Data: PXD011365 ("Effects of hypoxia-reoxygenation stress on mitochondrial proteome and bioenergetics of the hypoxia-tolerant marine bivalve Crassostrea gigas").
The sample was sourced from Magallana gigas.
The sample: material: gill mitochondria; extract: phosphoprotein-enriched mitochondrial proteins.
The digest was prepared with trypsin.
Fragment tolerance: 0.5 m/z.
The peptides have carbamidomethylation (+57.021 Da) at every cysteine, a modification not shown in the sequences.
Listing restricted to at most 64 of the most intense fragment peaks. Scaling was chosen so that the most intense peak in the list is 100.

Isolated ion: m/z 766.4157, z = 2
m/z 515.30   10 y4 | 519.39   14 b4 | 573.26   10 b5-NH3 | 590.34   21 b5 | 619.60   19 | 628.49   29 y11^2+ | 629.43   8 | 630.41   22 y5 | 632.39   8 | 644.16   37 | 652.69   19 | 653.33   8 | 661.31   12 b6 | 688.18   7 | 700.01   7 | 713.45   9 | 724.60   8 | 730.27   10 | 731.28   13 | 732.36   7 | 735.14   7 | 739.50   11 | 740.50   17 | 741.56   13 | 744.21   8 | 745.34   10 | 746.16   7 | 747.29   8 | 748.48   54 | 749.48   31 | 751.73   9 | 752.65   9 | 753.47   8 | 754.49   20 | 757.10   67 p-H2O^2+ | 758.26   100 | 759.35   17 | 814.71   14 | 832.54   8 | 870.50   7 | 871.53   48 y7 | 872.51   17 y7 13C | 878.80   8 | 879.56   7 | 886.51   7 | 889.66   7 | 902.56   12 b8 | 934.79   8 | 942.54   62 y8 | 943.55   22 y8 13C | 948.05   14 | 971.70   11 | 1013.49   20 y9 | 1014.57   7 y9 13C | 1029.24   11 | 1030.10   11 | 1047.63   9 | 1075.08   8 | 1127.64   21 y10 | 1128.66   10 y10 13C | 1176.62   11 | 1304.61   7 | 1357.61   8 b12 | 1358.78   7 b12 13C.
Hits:
* YLQNAAIQDQVLR: 99%
Mods: none; Formula: C67H110N20O21; Precursor mass error: +0.9 ppm; Backbone bonds with an ion: 8 of 12; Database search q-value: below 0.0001; Order not fixed by the main ion series: Y1-L2, I7-Q8, Q10-L12